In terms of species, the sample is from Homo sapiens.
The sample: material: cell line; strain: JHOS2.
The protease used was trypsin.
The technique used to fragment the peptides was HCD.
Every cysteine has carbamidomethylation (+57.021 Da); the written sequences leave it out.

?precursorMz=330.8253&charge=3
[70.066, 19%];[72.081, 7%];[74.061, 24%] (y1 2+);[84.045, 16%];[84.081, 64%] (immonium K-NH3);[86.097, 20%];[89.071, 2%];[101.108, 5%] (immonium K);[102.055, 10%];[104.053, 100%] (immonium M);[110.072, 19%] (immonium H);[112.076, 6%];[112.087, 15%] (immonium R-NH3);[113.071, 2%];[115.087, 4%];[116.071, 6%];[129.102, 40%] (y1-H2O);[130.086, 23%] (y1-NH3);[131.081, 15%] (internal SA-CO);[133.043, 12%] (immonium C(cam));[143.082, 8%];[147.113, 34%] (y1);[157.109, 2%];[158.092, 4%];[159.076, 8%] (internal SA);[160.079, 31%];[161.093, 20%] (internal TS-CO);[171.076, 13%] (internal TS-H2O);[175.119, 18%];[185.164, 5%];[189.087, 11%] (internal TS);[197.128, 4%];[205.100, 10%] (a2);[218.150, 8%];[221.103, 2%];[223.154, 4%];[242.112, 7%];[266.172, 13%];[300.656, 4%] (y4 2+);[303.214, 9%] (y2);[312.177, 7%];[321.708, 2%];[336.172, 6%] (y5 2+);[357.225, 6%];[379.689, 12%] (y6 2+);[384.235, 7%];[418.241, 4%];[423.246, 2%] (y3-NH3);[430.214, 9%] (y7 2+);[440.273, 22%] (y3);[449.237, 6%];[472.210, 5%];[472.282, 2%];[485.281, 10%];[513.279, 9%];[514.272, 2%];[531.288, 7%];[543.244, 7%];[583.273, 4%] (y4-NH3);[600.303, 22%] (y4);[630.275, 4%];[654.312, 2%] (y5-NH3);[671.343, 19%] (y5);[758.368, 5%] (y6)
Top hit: MTSACHRK (very high)
PTMs: only the fixed ones
Formula: C38H67N15O12S2
Explained intensity: 66%
Backbone bonds with an ion: 7 of 7
From protein: Mitochondrial import inner membrane translocase subunit Tim10 (TIMM10, P62072)
Residues: 25-32
Protein's organism: Homo sapiens
Measured neutral mass: 989.454 Da